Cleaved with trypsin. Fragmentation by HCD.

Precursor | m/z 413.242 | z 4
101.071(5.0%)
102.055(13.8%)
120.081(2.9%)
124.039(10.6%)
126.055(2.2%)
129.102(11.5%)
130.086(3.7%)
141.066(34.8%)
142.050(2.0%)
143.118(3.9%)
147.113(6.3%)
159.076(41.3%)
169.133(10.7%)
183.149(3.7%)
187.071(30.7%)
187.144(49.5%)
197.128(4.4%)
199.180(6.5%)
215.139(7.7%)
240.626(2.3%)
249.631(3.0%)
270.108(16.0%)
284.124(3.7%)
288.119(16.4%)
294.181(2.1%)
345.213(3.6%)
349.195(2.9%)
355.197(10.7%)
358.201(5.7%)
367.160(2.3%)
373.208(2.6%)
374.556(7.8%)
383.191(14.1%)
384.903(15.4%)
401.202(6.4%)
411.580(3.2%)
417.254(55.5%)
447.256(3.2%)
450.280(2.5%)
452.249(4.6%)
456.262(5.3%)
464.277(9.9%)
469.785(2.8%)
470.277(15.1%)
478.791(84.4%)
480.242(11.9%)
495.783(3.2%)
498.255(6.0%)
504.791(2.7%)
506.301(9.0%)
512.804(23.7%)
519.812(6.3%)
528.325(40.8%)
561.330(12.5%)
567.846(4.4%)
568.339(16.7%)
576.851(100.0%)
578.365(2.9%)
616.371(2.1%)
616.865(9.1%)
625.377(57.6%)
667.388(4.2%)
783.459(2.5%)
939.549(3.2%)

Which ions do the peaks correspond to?
immonium E = 102.055; y1-18 = 129.102; y1-17 = 130.086; y1 = 147.113; a2 = 159.076; internal PV-28 = 169.133; b2 = 187.071; internal TL-28 = 187.144; internal PV = 197.128; internal TL = 215.139; b3-18 = 270.108; b3 = 288.119; internal PPV = 294.181; a4 = 373.208; b4-18 = 383.191; y10^3+ = 384.903; b4 = 401.202; y11^3+ = 417.254; y7^2+ = 450.280; y8-17^2+ = 470.277; y8^2+ = 478.791; b5-18 = 480.242; b5 = 498.255; y9-17^2+ = 519.812; y9^2+ = 528.325; y10-17^2+ = 568.339; y10^2+ = 576.851; y11-17^2+ = 616.865; y11^2+ = 625.377; y6-17 = 783.459; y8-17 = 939.549

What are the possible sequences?
1. GETLPPVGVNRNRIK: 0.99

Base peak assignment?
mz=576.851; ion=y10^2+; description=the last 10 residues (PVGVNRNRIK), charge 2+